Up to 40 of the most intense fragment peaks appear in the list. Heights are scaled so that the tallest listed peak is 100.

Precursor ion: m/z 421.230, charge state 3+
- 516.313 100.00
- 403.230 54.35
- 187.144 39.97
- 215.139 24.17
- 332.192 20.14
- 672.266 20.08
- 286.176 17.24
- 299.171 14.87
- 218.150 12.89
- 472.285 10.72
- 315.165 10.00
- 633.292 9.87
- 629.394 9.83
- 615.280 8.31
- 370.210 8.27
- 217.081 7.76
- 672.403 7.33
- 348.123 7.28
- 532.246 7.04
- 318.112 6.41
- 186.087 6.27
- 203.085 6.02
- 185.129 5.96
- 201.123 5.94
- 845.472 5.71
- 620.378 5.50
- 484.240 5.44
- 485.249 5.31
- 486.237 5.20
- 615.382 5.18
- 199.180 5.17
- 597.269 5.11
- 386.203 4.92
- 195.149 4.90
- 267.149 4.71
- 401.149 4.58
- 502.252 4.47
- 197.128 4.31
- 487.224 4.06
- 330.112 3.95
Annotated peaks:
218.15,y2
332.19,y3
403.23,y4
516.31,y5
629.39,y6
845.47,y8
215.14,b2
286.18,b3
532.25,b5
633.29,b6
201.12,y2-NH3
315.17,y3-NH3
386.20,y4-NH3
197.13,b2-H2O
615.28,b6-H2O
187.14,a2
185.13,internal-LA
186.09,internal-AN
203.09,internal-AM
217.08,internal-DT
299.17,internal-LAN
318.11,internal-AMD
330.11,internal-MDT-H2O
348.12,internal-MDT
370.21,internal-LANA
Candidate peptides:
#1 TLAMDTILANAK, very strong
Calculated mass: 1260.6748 Da
Matched intensity: 80%
Bond coverage: 9 of 11
From protein: Glucosamine-6-phosphate deaminase 2 (GNPDA2, Q8TDQ7)
Position in protein: 161-172

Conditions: Derived from Homo sapiens. Recorded for this sample: material: exosomes (extracellular vesicles) from AML blasts; clinical group: acute myeloid leukemia; method: LC-MS/MS, Q Exactive. Enzymatic digestion was performed using trypsin. MS2 fragmentation method: HCD.